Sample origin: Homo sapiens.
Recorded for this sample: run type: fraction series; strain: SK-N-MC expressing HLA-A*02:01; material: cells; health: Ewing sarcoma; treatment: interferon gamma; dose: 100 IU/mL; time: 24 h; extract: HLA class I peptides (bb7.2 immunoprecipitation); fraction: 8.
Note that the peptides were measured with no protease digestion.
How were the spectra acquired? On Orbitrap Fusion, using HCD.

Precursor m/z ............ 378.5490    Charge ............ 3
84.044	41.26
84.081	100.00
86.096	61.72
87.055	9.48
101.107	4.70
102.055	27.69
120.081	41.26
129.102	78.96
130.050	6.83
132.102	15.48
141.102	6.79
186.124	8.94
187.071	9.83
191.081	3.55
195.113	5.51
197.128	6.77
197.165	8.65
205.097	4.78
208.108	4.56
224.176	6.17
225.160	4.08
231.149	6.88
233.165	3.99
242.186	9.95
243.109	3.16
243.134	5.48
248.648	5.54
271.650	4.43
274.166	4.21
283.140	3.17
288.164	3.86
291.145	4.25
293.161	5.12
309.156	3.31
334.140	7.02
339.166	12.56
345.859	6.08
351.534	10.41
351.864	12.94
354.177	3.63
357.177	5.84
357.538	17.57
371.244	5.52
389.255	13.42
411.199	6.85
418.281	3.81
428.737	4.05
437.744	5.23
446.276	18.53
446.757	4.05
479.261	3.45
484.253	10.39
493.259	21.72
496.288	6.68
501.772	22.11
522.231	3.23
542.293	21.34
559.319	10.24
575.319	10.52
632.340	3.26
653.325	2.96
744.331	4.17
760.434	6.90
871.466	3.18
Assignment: KLFGEGKNQL (confident, 99%)
Modified residues: none
Elemental formula: C51H84N14O15
Monoisotopic mass: 1132.6241 Da
Error: +1.0 ppm
Share of listed intensity explained: 64%
Cleavages seen: 8 of 9
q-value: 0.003
Protein: Zinc finger MYM-type protein 5 (ZMYM5, Q9UJ78)
Position in protein: 594-603
Organism: Homo sapiens
Fragment matches: Imm-K-NH3 at 84.08, Imm-L/I at 86.10, Imm-E-H2O at 84.04, Imm-F at 120.08, Imm-E at 102.06, b9++ at 501.77, b9-NH3++ at 493.26, y5-NH3 at 542.29, b4 at 446.28, y1 at 132.10, b3 at 389.26, b5 at 575.32, y5 at 559.32, b2 at 242.19, Imm-N at 87.06, b3-H2O++ at 186.12, FGE internal at 334.14, b7 at 760.43, b2-H2O at 224.18, y3-NH3 at 357.18, b3-H2O at 371.24, y2-NH3 at 243.13, b8++ at 437.74, a1 at 101.11, y5-NH3++ at 271.65, b2-NH3 at 225.16, b8-H2O++ at 428.74, b5++ at 288.16, a4 at 418.28, b6 at 632.34